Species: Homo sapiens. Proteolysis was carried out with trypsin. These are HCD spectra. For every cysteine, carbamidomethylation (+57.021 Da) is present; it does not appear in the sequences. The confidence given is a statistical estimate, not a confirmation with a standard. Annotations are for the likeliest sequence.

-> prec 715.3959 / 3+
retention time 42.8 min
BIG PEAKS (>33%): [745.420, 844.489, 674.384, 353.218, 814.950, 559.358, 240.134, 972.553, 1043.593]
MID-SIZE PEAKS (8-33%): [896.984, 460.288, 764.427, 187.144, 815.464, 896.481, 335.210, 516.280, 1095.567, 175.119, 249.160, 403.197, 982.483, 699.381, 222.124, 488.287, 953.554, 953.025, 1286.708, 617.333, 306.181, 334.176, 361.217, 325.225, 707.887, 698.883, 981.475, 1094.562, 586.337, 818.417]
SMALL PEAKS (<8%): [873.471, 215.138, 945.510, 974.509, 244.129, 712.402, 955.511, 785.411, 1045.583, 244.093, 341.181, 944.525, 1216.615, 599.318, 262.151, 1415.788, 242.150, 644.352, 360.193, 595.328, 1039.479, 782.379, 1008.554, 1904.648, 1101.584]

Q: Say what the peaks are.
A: [(175.12, "y1"), (262.15, "y2"), (361.22, "y3"), (460.29, "y4"), (559.36, "y5"), (674.38, "y6"), (745.42, "y7"), (844.49, "y8"), (972.55, "y9"), (1043.59, "y10"), (586.34, "y11(2+)"), (1286.71, "y12"), (707.89, "y13(2+)"), (764.43, "y14(2+)"), (814.95, "y15(2+)"), (896.48, "y16(2+)"), (953.03, "y17(2+)"), (240.13, "b2"), (353.22, "b3"), (516.28, "b4"), (617.33, "b5"), (1101.58, "b9"), (955.51, "y9-NH3"), (698.88, "y13-H2O(2+)"), (699.38, "y13-NH3(2+)"), (1008.55, "y18-NH3(2+)"), (222.12, "b2-H2O"), (335.21, "b3-H2O"), (599.32, "b5-H2O"), (712.40, "b6-H2O"), (325.23, "a3"), (488.29, "a4"), (187.14, "TL-CO internal"), (215.14, "TL internal"), (242.15, "LQ internal"), (244.09, "QD internal"), (244.13, "DK internal"), (896.98, "y16(2+)+i")]

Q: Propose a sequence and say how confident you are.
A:
1. (pyro)-QKLYTLQDKAQVADVVVSR [0.99]

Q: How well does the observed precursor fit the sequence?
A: The m/z calculates to 715.3952, so the error is +1.0 ppm.

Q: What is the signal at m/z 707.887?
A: m/z: 707.887 | Ion: y13(2+) | Description: the last 13 residues (QDKAQVADVVVSR), charge 2+